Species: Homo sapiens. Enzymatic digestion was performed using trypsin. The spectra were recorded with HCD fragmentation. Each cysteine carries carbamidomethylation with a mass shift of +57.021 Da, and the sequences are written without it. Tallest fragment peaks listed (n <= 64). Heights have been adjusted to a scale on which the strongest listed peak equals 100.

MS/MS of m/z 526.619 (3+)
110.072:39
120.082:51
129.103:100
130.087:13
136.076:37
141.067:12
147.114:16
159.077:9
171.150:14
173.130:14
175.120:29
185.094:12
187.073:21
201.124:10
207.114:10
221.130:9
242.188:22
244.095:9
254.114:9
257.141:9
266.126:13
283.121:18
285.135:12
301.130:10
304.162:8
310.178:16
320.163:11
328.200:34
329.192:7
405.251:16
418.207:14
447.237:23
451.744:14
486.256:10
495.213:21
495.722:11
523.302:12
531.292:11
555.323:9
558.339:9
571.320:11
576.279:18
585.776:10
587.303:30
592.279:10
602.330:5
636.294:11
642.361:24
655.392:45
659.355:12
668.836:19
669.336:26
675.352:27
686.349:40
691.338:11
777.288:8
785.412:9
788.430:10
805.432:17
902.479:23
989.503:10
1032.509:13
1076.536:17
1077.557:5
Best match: LKYPSSPYSAHISK
ID confidence: near certain
PTMs: none
Monoisotopic mass: 1576.8249 Da
Bond coverage: 9 of 13
From protein: Tetratricopeptide repeat protein 28 (TTC28, Q96AY4)
Position in protein: 2288-2301
Organism: Homo sapiens
Order taken from the database: L1-K2, A10-S13
Annotated peaks: 147.11 y1+, 555.32 y5+, 642.36 y6+, 805.43 y7+, 902.48 y8+, 451.74 y8++, 989.50 y9+, 1076.54 y10+, 587.30 y11++, 668.84 y12++, 242.19 b2+, 405.25 b3+, 129.10 y1-H2O+, 130.09 y1-NH3+, 486.26 y9-H2O++, 571.32 b5-H2O+, 659.36 b6-NH3+, 669.34 int. PYSAHI, 110.07 imm(H), 136.08 imm(Y)